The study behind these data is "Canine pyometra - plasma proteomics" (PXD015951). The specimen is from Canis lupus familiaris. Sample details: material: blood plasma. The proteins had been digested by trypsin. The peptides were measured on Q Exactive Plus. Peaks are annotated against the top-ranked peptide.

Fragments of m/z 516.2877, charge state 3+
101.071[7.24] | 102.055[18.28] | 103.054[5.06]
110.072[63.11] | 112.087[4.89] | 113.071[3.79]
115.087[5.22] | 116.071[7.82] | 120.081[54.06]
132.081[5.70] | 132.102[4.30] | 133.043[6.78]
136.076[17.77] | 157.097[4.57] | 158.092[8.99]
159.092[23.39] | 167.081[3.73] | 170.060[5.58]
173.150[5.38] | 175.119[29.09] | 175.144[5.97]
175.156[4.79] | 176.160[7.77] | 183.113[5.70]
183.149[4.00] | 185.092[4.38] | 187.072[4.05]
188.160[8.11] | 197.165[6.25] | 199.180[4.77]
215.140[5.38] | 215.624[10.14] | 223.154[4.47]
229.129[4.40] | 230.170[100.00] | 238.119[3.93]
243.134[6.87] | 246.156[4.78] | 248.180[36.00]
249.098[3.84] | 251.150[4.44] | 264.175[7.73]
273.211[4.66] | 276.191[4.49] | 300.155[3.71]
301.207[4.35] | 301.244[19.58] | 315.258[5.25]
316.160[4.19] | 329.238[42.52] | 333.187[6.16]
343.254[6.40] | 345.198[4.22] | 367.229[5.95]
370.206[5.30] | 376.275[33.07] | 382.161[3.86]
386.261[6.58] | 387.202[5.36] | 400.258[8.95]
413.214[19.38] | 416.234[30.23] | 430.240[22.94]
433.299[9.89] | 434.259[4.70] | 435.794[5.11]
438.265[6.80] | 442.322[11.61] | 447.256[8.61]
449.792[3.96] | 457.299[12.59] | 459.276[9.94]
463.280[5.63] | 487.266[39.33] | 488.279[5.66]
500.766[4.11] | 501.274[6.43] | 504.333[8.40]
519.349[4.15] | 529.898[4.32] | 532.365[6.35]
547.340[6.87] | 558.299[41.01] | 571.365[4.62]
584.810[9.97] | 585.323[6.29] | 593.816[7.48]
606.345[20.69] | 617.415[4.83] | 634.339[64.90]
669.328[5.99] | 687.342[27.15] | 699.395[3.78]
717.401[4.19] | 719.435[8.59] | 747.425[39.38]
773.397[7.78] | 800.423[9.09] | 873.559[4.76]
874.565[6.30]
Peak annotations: 102.055 -> immonium E, 112.087 -> immonium R-NH3, 120.081 -> immonium F, 158.092 -> y1-NH3, 175.119 -> y1, 215.624 -> y4++, 229.129 -> y2-NH3, 230.170 -> whole tag, 246.156 -> y2, 273.211 -> a1, 300.155 -> int(LEG), 301.207 -> b1, 316.160 -> y3-NH3, 333.187 -> y3, 413.214 -> y4-NH3, 416.234 -> b2, 430.240 -> y4, 459.276 -> a3, 487.266 -> b3, 501.274 -> y5, 558.299 -> y6, 606.345 -> a4, 634.339 -> b4, 669.328 -> y7-H2O, 687.342 -> y7, 747.425 -> b5, 800.423 -> y8
Peptide: [+229.1629]-ADAFLLEGAPSAR
Reliability: 99%
Close rivals: none
Modified residues: a TMT 6/10/11-plex tag on the N-terminus
Calculated mass: 1545.8354 Da
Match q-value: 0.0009
Neutral mass: 1545.841 Da